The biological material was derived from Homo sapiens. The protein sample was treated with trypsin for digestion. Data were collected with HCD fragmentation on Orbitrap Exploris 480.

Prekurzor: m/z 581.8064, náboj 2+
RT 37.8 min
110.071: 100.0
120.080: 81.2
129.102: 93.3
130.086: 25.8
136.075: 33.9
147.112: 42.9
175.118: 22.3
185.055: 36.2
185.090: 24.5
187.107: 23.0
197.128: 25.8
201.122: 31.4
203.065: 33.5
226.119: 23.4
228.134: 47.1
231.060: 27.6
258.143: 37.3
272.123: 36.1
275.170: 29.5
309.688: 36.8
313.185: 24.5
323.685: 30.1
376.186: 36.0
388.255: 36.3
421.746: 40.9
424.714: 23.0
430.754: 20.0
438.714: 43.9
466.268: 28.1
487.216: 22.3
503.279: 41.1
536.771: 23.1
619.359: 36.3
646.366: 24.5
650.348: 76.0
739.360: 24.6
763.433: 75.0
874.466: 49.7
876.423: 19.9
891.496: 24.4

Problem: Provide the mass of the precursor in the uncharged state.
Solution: It comes to 1161.598 Da, via (m/z − 1.00728) × 2.

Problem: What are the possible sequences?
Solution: GDVQLFDLQK (prob. 99%)

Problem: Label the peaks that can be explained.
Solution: y1 = 147.112 | y2 = 275.170 | y3 = 388.255 | y4 = 503.279 | y5 = 650.348 | y6 = 763.433 | y7 = 891.496 | b3 = 272.123 | y1-H2O = 129.102 | y1-NH3 = 130.086 | y2-NH3 = 258.143 | y7-NH3 = 874.466 | int(LFD) = 376.186 | F immonium = 120.080

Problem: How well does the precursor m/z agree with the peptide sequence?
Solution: Calculated m/z: 581.8088; error: -4.1 ppm.

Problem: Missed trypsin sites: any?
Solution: No missed sites.